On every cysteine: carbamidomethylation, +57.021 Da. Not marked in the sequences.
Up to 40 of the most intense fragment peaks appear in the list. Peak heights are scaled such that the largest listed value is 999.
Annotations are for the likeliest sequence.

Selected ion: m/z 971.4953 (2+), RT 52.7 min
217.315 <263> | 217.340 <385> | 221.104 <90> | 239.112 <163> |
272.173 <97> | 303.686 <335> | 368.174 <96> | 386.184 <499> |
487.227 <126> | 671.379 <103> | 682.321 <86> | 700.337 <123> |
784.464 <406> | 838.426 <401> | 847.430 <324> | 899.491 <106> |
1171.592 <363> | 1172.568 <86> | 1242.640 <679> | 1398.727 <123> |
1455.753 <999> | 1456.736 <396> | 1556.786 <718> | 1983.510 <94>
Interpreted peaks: [(1455.753, "y15"), (1556.786, "y16"), (1242.640, "y12"), (386.184, "b3"), (784.464, "y7"), (838.426, "y17-H2O++"), (1171.592, "y11"), (847.430, "y17++"), (239.112, "HT internal"), (487.227, "b4"), (1398.727, "y14"), (700.337, "b7"), (899.491, "y8"), (671.379, "y6"), (272.173, "y2"), (368.174, "b3-H2O"), (221.104, "HT-H2O internal"), (682.321, "b7-H2O")]
Candidates, best first:
  TFHTGGVASNADITQGLPR | 99%
Modifications: none
Molecular formula: C83H132N26O28
Monoisotopic mass: 1940.9704 Da
Explained intensity: 78%
Backbone bonds with an ion: 10 of 18
Measured neutral mass: 1940.976 Da

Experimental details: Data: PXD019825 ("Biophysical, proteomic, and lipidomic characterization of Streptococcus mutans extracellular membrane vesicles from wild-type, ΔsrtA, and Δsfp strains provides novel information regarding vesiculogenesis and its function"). The sample was prepared from Streptococcus mutans serotype C. Conditions of this sample: material: cytoplasmic membrane; medium: Terleckyj defined medium; genotype: wild type. Digested with trypsin. The mass spectrometer was Q Exactive HF.